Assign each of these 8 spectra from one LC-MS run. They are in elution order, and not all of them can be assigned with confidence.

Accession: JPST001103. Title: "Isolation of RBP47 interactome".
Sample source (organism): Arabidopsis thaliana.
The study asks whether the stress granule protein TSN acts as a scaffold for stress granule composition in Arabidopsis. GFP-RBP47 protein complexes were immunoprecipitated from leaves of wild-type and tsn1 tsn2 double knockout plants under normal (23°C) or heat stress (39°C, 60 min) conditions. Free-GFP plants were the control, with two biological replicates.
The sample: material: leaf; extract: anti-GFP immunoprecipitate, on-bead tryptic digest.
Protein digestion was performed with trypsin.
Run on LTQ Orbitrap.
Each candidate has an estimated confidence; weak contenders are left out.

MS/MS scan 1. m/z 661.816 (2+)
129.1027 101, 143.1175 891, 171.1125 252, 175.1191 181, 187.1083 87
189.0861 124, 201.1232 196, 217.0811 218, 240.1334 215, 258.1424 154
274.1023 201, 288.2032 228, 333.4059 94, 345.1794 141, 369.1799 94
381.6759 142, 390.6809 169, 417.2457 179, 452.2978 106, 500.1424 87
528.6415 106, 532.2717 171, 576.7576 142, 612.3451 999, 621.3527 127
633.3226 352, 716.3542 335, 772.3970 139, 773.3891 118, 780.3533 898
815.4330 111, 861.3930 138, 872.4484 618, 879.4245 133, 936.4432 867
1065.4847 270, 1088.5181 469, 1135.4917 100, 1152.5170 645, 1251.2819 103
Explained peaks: {"y(1)+": 175.1191, "y(2)+": 288.2032, "y(3)+": 417.2457, "y(4)+": 532.2717, "y(5)+": 633.3226, "y(6)+": 780.3533, "y(6)++": 390.6809, "y(7)+": 879.4245, "y(8)+": 936.4432, "y(9)+": 1065.4847, "y(10)+": 1152.5170, "y(10)++": 576.7576, "b(2)+": 171.1125, "b(3)+": 258.1424, "y(6)-CH4SO+": 716.3542, "y(6)-H2O++": 381.6759, "y(8)-CH4SO+": 872.4484, "y(10)-CH4SO+": 1088.5181, "y(10)-NH3+": 1135.4917, "b(3)-H2O+": 240.1334, "b(4)-H2O+": 369.1799, "a(2)+": 143.1175, "int(VS)": 187.1083, "int(SE-CO)": 189.0861, "int(SE)": 217.0811, "int(SEG)": 274.1023}
First choice: AVSEGVM[Oxidation]TDELR (prob. 99%)
Intensity explained: 76%
Backbone bonds with an ion: 10 of 11
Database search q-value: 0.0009
Order not fixed by the main ion series: A1-V2

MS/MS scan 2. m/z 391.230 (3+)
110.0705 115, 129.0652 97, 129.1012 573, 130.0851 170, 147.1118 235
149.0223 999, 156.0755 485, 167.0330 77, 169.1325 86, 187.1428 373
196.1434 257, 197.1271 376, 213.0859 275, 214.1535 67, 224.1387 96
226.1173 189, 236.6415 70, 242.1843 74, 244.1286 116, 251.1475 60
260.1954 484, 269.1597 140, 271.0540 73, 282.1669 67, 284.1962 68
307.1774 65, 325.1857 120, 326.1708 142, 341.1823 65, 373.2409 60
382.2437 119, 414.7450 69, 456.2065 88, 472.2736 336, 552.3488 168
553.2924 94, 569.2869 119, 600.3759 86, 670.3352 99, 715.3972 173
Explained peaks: {"y(1)+": 147.1118, "y(2)+": 260.1954, "y(4)+": 472.2736, "y(4)++": 236.6415, "y(5)+": 600.3759, "y(6)+": 715.3972, "y(7)++": 414.7450, "y(1)-H2O+": 129.1012, "y(1)-NH3+": 130.0851, "y(2)-H2O+": 242.1843, "b(2)-H2O+": 224.1387, "b(3)-H2O+": 325.1857, "b(3)-NH3+": 326.1708, "b(5)-H2O+": 553.2924, "a(2)+": 214.1535, "int(DKP)": 341.1823, "int(DKPD)": 456.2065}
First choice: QITIDKPDIK as its M+1 isotope (prob. 99%)
Intensity explained: 40%
Backbone bonds with an ion: 6 of 9
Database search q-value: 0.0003
Order not fixed by the main ion series: Q1-T3, P7-D8

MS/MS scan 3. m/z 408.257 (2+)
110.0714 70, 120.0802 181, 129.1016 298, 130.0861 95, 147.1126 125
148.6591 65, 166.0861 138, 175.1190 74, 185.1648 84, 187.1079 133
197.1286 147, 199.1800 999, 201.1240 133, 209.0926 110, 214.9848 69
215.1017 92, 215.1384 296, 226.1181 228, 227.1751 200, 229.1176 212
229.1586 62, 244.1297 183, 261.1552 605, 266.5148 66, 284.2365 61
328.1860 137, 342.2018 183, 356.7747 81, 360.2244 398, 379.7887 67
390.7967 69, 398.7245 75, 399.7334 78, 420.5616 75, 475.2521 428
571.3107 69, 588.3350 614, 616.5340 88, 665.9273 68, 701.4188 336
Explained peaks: {"y(1)+": 147.1126, "y(2)+": 261.1552, "y(3)+": 360.2244, "y(4)+": 475.2521, "y(5)+": 588.3350, "y(6)+": 701.4188, "b(2)+": 227.1751, "y(1)-H2O+": 129.1016, "y(1)-NH3+": 130.0861, "y(2)-NH3+": 244.1297, "y(5)-NH3+": 571.3107, "a(2)+": 199.1800, "int(DV-CO)": 187.1079, "int(ID-CO)": 201.1240, "int(DV)": 215.1017, "int(ID)": 229.1176, "int(IDV)": 328.1860, "int(LID)": 342.2018}
First choice: ILIDVNK as its M+1 isotope (prob. 99%)
Intensity explained: 70%
Backbone bonds with an ion: 6 of 6
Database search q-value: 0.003
Order not fixed by the main ion series: none

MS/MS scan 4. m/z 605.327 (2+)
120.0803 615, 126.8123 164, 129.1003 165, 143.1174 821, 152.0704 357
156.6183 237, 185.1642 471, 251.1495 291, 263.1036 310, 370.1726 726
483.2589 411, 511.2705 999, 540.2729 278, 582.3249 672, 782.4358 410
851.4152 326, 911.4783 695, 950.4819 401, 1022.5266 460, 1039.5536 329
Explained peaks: {"y(3)+": 370.1726, "y(4)+": 483.2589, "y(5)+": 582.3249, "y(7)+": 782.4358, "y(8)+": 911.4783, "y(9)+": 1039.5536, "y(9)-NH3+": 1022.5266, "y(9)-H2O++": 511.2705, "a(2)+": 143.1174, "int(LH)": 251.1495}
First choice: AVQESLVLHVD (prob. 99%)
Intensity explained: 64%
Backbone bonds with an ion: 6 of 10
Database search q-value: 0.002
Order not fixed by the main ion series: A1-V2, S5-L6, H9-D11

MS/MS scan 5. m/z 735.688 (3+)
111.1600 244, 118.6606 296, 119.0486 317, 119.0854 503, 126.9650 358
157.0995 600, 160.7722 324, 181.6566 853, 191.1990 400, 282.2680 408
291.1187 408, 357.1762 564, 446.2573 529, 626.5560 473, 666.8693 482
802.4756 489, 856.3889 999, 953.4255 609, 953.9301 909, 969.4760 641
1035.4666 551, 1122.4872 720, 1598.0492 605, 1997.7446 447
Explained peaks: {"y(4)+": 446.2573, "y(9)+": 1035.4666, "y(10)+": 1122.4872, "b(8)+": 856.3889, "b(9)+": 969.4760}
First choice: RQEGEAANLISMDVDEPTTK as its M+1 isotope (prob. 90%)
Intensity explained: 27%
Backbone bonds with an ion: 5 of 19
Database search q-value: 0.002
Order not fixed by the main ion series: R1-N8, M12-E16, P17-K20

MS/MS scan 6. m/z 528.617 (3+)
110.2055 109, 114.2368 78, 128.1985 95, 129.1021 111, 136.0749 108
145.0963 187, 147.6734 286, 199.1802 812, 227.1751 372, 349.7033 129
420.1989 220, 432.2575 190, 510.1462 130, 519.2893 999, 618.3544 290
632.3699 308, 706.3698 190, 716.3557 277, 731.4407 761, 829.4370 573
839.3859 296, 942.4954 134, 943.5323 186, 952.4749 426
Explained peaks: {"y(4)+": 432.2575, "y(5)+": 519.2893, "y(6)+": 632.3699, "b(8)+": 839.3859, "b(8)++": 420.1989, "b(9)+": 952.4749, "a(2)+": 145.0963}
First choice: TALSHVDN[Deamidated]LISGVTR (prob. 80%)

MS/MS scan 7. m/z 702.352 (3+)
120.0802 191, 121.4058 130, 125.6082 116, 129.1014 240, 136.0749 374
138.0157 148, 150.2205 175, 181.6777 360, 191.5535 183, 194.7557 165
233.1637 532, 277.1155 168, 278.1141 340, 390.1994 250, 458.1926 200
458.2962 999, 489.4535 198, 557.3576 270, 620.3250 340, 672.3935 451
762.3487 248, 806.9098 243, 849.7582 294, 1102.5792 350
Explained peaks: {"y(4)+": 458.2962, "y(5)+": 557.3576, "y(6)+": 672.3935, "y(10)+": 1102.5792, "b(2)+": 278.1141, "b(6)+": 762.3487, "y(1)-H2O+": 129.1014, "immonium Y": 136.0749}
First choice: YNINEQLQTDDVDVPLTK (prob. 90%)
Intensity explained: 47%
Backbone bonds with an ion: 6 of 17
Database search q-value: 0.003
Order not fixed by the main ion series: Y1-N2, I3-Q6, L7-Q8, T9-V12, P15-K18

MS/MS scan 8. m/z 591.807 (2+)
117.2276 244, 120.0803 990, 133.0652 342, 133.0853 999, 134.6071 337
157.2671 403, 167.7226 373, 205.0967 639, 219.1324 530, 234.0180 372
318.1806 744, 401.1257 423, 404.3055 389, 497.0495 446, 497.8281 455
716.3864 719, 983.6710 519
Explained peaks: {"y(2)+": 219.1324, "b(2)+": 205.0967, "b(3)+": 318.1806, "b(7)+": 716.3864, "immonium F": 120.0803}
First choice: FGIVEGLM[Oxidation]TTV (prob. 75%)